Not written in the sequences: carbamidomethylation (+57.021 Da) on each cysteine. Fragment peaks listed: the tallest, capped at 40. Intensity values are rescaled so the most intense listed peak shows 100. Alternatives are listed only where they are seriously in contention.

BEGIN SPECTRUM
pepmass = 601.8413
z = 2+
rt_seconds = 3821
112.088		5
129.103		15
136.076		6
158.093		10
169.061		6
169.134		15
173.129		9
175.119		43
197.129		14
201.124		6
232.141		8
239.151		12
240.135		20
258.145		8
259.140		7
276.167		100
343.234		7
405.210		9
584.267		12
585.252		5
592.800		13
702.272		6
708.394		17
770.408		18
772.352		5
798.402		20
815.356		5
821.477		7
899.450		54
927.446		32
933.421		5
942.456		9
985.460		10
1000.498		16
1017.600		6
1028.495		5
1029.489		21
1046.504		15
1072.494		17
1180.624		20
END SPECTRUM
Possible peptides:
1) GQPVLPVTTYK: 0.85
Molecular formula: C56H91N13O16
Theoretical neutral mass: 1201.6707 Da
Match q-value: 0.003
Organism: Mus musculus
Neutral mass: 1201.668 Da
Order taken from the database: G1-Q2, P3-V4, P6-K11
Assignments: 708.39 = y6, 129.10 = y1-H2O, 158.09 = a2, 821.48 = y7, 1017.60 = y9, 169.06 = b2-NH3, 136.08 = immonium Y

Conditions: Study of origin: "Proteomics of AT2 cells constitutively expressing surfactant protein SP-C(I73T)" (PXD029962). Derived from Mus musculus. The sample: strain: C57BL/6J; material: isolated lung alveolar type 2 cells; genotype: Sftpc I73T knock-in (I73T/CreERT). The proteins underwent trypsin digestion. Run on Q Exactive HF, fragmented with HCD.